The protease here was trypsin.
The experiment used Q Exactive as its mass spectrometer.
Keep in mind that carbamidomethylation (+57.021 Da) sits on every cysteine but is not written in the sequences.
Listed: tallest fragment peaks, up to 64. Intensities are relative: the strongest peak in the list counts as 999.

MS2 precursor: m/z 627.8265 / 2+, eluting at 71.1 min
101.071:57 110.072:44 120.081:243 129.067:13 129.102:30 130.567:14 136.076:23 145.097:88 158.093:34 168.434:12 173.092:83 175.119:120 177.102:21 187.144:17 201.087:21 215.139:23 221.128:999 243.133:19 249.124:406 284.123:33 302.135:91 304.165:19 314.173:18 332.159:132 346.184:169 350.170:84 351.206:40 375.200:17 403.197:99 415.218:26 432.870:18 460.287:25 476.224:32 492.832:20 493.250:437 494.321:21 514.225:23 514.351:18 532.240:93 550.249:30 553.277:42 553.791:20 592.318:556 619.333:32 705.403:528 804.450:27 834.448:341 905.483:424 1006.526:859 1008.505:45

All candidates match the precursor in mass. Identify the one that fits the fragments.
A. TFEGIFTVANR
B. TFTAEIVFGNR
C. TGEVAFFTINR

Choose B, TFTAEIVFGNR. The b and y ions that match come to 3 for A, 11 for B and 1 for C.

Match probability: 99%
Assigned peaks: y1 = 175.12, y3 = 346.18, y4 = 493.25, y5 = 592.32, y6 = 705.40, y7 = 834.45, y8 = 905.48, y9 = 1006.53, b2 = 249.12, b3 = 350.17, b5 = 550.25, y1-NH3 = 158.09, y4-NH3 = 476.22, b3-H2O = 332.16, b4-H2O = 403.20, b5-H2O = 532.24, a2 = 221.13, internal-TA-CO = 145.10, internal-TA = 173.09, internal-AE = 201.09, internal-EI-CO = 215.14, internal-EI = 243.13, internal-TAE-H2O = 284.12, internal-TAE = 302.14, internal-VFG = 304.17, internal-AEI = 314.17, internal-TAEI = 415.22, F immonium = 120.08